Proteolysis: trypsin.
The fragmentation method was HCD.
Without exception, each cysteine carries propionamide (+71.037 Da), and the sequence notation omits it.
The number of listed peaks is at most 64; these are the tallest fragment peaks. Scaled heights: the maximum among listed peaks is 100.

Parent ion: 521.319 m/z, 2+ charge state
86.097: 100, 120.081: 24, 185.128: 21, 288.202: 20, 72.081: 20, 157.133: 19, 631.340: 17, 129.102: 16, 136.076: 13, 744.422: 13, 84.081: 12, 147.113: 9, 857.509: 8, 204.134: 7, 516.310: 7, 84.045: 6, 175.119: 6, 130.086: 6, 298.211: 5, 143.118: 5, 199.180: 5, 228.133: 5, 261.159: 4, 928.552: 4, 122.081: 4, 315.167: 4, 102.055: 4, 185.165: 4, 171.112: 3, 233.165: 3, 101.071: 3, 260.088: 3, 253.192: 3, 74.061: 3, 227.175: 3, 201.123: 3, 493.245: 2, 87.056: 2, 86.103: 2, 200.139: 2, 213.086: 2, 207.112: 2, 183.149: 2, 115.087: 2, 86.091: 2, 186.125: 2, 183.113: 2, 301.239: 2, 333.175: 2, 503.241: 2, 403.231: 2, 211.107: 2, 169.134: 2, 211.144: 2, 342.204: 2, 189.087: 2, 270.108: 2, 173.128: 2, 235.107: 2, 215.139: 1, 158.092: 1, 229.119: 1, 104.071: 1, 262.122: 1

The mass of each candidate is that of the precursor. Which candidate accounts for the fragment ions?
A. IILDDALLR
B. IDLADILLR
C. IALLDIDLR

Option: C; peptide: IALLDIDLR. Matched b and y ions stand at 4 for A, 5 for B and 10 for C.

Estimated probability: 99%
Fragment ions:
m/z 175.119: y1 +R
m/z 288.202: y2 +L
m/z 403.231: y3 +D
m/z 516.310: y4 +I
m/z 631.340: y5 +D
m/z 744.422: y6 +L
m/z 857.509: y7 +L
m/z 928.552: y8 +A
m/z 185.128: b2 +IA
m/z 298.211: b3 +L
m/z 158.092: y1-NH3
m/z 157.133: a2
m/z 199.180: internal LL-CO
m/z 201.123: internal LD-CO
m/z 227.175: internal LL
m/z 229.119: internal LD
m/z 342.204: internal LLD
m/z 86.097: imm L/I